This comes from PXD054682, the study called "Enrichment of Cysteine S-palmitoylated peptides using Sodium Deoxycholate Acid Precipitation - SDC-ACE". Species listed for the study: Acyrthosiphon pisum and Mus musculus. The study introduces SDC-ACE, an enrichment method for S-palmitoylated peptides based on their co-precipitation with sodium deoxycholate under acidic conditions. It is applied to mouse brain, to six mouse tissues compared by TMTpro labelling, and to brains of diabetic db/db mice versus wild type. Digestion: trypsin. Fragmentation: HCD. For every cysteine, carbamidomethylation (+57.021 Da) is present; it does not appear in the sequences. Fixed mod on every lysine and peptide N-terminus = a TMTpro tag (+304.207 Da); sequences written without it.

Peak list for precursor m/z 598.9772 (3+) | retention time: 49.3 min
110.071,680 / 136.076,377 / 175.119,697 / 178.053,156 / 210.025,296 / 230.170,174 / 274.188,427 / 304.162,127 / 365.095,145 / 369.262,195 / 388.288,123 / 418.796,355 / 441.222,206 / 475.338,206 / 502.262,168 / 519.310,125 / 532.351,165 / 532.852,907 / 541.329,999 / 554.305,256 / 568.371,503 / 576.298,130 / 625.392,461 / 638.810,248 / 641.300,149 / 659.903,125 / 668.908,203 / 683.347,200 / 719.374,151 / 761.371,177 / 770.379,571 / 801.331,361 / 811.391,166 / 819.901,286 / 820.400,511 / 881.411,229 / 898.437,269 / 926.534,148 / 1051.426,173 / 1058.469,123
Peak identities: y1 175.119, y2 274.188, y8^2 502.262, y11^2 638.810, b2 519.310, b11^2 761.371
Candidates, best first:
1) VDASDEDRISEVR | probable, 90%
Modifications: only the fixed ones
Calculated monoisotopic mass: 1793.9080 Da
Precursor error: +1.0 ppm
Share of listed intensity explained: 15%
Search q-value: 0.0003
Source protein: Synaptojanin-1 (Synj1, Q8CHC4)
Position in protein: 108-120
Stretches of unproven order: V1-D2, A3-D5, E6-E11
Probable second peptide in the scan: KVLDANSCQSELHER, charge 4, m/z 599.32; its peaks: y2 304.162, y3 441.222, y4 554.305, y5 683.347, y6 770.379, y7 898.437, y8 1058.469